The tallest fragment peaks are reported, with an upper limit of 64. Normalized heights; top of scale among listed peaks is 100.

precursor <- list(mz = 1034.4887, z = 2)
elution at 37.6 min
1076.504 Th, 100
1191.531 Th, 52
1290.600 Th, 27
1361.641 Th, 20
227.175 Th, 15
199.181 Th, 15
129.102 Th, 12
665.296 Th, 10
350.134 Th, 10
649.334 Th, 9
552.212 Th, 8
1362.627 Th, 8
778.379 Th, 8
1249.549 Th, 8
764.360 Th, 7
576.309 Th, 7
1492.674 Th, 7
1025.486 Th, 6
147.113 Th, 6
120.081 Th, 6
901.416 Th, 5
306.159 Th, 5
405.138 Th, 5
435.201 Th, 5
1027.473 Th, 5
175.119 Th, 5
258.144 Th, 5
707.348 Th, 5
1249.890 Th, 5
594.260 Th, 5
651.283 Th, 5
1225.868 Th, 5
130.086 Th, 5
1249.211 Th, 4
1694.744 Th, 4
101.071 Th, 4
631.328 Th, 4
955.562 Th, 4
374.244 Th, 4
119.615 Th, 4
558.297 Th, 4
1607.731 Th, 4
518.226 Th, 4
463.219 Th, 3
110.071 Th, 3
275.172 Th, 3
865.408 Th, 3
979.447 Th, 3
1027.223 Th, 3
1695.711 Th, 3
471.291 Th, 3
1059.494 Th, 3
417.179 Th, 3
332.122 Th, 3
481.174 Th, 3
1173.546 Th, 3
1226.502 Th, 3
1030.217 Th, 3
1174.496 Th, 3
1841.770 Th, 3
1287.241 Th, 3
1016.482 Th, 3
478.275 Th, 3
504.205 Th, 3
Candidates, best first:
1. IIFSDMAVDPNTDTIEMR, near certain, 99%
Molecular formula: C88H142N22O31S2
Calculated mass: 2066.9653 Da
Precursor mass error: -1.2 ppm
Backbone bonds with an ion: 14 of 17
From protein: Efflux transporter, RND family, MFP subunit (Amuc_0889, B2UQI7)
Species: Akkermansia muciniphila
Measured neutral mass: 2066.963 Da
Stretches of unproven order: S4-D5, T14-I15
Peak assignments: 175.119 = y1+ | 306.159 = y2+ | 435.201 = y3+ | 649.334 = y5+ | 764.360 = y6+ | 865.408 = y7+ | 979.447 = y8+ | 1076.504 = y9+ | 1191.531 = y10+ | 1290.600 = y11+ | 1361.641 = y12+ | 1492.674 = y13+ | 1694.744 = y15+ | 227.175 = b2+ | 374.244 = b3+ | 707.348 = b6+ | 778.379 = b7+ | 631.328 = y5-H2O+ | 1174.496 = y10-NH3+ | 558.297 = b5-H2O+ | 199.181 = a2+ | 1025.486 = prec-H2O++ | 332.122 = internal-FSD-H2O | 350.134 = internal-FSD | 417.179 = internal-DMAV | 463.219 = internal-IFSD | 481.174 = internal-FSDM | 120.081 = immonium F

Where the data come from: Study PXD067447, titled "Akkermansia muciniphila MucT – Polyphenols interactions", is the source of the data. This one is from Akkermansia muciniphila ATCC BAA-835. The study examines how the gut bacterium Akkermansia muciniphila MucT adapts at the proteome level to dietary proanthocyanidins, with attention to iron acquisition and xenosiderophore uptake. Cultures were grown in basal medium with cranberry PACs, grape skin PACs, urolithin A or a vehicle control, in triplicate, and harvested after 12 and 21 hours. Sample conditions: strain: MucT (ATCC BAA-835); material: cells; medium: basal medium; treatment: vehicle control; time: 21 h. The proteins underwent trypsin digestion. Setup: Orbitrap Exploris 480, HCD.